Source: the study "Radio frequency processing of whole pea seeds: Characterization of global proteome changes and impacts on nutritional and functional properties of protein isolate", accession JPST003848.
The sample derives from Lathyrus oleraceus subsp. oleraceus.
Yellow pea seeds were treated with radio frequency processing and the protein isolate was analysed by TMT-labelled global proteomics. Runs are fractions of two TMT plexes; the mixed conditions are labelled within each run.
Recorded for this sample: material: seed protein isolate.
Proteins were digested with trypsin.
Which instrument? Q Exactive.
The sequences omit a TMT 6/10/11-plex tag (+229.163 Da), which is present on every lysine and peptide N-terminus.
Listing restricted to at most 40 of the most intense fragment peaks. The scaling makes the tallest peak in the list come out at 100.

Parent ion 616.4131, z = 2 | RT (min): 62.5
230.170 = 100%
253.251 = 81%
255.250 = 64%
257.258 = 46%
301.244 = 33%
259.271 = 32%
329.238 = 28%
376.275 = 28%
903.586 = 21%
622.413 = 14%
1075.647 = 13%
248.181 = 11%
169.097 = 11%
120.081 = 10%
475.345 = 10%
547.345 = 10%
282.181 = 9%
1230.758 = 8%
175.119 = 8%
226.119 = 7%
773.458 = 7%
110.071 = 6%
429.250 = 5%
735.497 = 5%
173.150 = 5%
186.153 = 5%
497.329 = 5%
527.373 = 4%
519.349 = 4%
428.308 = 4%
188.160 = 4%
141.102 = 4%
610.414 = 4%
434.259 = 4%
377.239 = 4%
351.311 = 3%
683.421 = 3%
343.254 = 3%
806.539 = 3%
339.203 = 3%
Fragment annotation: 376.275 y1 +K | 475.345 y2 +V | 622.413 y3 +F | 735.497 y4 +I | 806.539 y5 +A | 903.586 y6 +P | 329.238 b1 +V | 497.329 b3 +PA | 610.414 b4 +I | 301.244 a1 | 282.181 int(PAI) | 429.250 int(PAIF) | 120.081 imm. F | 230.170 intact tag
Candidates:
1) VPAIFVK: 0.99
Modified residues: only the fixed ones
Chemical formula: C55[13C]8H104N10[15N]2O12
Monoisotopic mass: 1230.8106 Da
Precursor mass error: +0.9 ppm
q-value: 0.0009
Measured neutral mass: 1230.812 Da